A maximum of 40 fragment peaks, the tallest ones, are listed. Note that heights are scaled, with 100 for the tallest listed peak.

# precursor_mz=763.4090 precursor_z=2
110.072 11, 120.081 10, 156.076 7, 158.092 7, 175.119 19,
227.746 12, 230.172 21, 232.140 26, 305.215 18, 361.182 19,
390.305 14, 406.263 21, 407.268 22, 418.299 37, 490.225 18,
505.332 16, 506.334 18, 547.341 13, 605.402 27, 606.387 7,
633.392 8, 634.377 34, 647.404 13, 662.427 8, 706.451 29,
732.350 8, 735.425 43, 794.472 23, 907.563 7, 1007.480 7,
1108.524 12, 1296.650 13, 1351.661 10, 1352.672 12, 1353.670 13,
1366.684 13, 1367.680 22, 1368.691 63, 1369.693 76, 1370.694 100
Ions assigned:
m/z 418.299: b1
m/z 232.140: y2
m/z 794.472: b4
m/z 361.182: y3
m/z 175.119: y1
m/z 305.215: intact tag
m/z 490.225: y4
m/z 390.305: a1
m/z 647.404: b3
m/z 1108.524: y9
m/z 120.081: F immonium
m/z 732.350: y6
m/z 158.092: y1-NH3
m/z 1007.480: y8
m/z 907.563: b5
First choice: [TMTpro]-LTQFLEEEGR (90%)
Modified residues: a TMTpro tag on the N-terminus; Theoretical neutral mass: 1524.8109 Da; Mass error: -4.9 ppm; Intensity explained: 28%; Protein: Coiled-coil domain-containing protein 8 (CCDC8, Q9H0W5); Stretches of unproven order: none

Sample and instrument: Organism(s): Homo sapiens. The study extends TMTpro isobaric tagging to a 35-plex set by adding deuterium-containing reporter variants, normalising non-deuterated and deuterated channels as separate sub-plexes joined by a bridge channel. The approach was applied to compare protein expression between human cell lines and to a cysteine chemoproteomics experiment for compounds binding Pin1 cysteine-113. Experimental condition: material: cells. Protein cleavage by trypsin. Ions fragmented via HCD.